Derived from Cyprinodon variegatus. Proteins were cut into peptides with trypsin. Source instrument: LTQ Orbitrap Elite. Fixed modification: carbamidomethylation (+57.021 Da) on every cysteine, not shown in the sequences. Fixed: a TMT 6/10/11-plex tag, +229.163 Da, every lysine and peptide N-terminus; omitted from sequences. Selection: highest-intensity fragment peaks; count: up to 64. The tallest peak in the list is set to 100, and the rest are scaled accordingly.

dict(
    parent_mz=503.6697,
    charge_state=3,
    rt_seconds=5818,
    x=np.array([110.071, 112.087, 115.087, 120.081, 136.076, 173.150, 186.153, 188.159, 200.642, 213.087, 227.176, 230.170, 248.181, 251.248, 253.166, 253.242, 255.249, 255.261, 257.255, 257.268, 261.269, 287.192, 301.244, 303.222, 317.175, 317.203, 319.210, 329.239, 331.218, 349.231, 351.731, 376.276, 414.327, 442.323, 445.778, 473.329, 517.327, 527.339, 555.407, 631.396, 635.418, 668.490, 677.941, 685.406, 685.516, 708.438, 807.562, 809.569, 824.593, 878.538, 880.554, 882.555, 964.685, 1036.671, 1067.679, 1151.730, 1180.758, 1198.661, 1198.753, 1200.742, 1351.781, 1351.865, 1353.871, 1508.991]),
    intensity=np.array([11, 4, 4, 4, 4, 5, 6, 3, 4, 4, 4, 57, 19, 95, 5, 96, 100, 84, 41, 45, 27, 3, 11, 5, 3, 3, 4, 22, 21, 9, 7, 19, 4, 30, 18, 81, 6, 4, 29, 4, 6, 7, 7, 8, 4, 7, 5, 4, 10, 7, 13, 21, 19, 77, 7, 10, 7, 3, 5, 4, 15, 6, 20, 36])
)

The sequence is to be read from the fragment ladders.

At charge 3+, a precursor m/z of 503.6697 gives a neutral mass of 1507.987 Da.

y series from the C-terminal end, starting value H2O + H+ (19.018):
y1 376.276: +357.258 = K(+229.16)
y2 473.329: +97.053 = P
y4 685.406: +212.077 = a gap consistent with D + P
y ion 1067.679: +382.273 = a stretch that the mass alone does not identify
y ion 1180.758: +113.079 = L/I
Last y ion to whole peptide (MH+): 328.24 = V with the terminal +229.16

The b series goes from the N-terminus, and its starting value is a proton (1.007):
b1 329.239: +328.232 = V with the terminal +229.16
b2 442.323: +113.084 = L/I
b3 555.407: +113.084 = L/I
b4 668.490: +113.083 = L/I
b5 824.593: +156.103 = R
b7 1036.671: +212.078 = a gap consistent with D + P
Difference between MH+ less water and the last b ion: 454.31 = a gap consistent with K(+229.16) + P

What the steps support is VLLLR(212.078 Da)PK; they leave the rest open. Leu and Ile weigh the same, so both are written L.

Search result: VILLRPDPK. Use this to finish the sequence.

212.078 Da is PD, whose residues add up to 212.080.
Calculated mass 1507.986 Da; observed 1507.987 Da.

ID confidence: firm, 99%
Fragment assignments: 376.28 y1, 473.33 y2, 685.41 y4, 1067.68 y7, 1180.76 y8, 329.24 b1, 442.32 b2, 555.41 b3, 668.49 b4, 824.59 b5, 1036.67 b7, 807.56 b5-NH3, 301.24 a1, 414.33 a2, 1508.99 parent, 112.09 Imm-R-NH3, 230.17 intact tag